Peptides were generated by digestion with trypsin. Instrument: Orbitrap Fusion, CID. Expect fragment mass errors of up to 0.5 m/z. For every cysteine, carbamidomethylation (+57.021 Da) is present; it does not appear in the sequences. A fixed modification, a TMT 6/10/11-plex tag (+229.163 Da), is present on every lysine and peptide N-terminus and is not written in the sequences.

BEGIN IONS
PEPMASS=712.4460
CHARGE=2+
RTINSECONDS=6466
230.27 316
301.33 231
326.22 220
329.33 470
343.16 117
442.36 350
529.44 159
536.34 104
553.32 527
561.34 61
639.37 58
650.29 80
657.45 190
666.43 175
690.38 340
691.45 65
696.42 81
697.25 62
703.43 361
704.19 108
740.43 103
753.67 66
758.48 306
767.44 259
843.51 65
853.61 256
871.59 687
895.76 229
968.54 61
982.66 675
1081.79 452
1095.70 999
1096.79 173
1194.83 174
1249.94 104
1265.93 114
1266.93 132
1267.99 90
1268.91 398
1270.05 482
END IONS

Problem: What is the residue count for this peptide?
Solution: Residue count: 11.

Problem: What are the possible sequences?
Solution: VLSQTLPLPAR (99%)

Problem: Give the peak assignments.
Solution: 1095.70 [y10] | 871.59 [b6] | 982.66 [y9] | 553.32 [y5] | 329.33 [b1] | 1081.79 [b8] | 703.43 [precursor-H2O^2] | 442.36 [b2] | 758.48 [b5] | 767.44 [y7] | 853.61 [b6-H2O] | 301.33 [a1] | 895.76 [y8] | 326.22 [y3-NH3] | 657.45 [b4] | 666.43 [y6] | 1096.79 [y10 iso1] | 529.44 [b3] | 343.16 [y3] | 536.34 [y5-NH3] | 1249.94 [b10] | 740.43 [b5-H2O] | 843.51 [a6] | 968.54 [b7] | 639.37 [b4-H2O]

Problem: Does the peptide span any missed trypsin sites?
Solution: None were missed.

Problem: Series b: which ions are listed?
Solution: b1, b2, b3, b4, b5, b6, b7, b8 and b10.

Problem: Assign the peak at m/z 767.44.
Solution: You are looking at y7 at m/z 767.44, which corresponds to the last 7 residues (TLPLPAR), charge 1+.

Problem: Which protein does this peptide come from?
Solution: U3 small nucleolar RNA-associated protein 5 (PAPYR_4432, A0ABQ8UPP3), residues 402 to 412.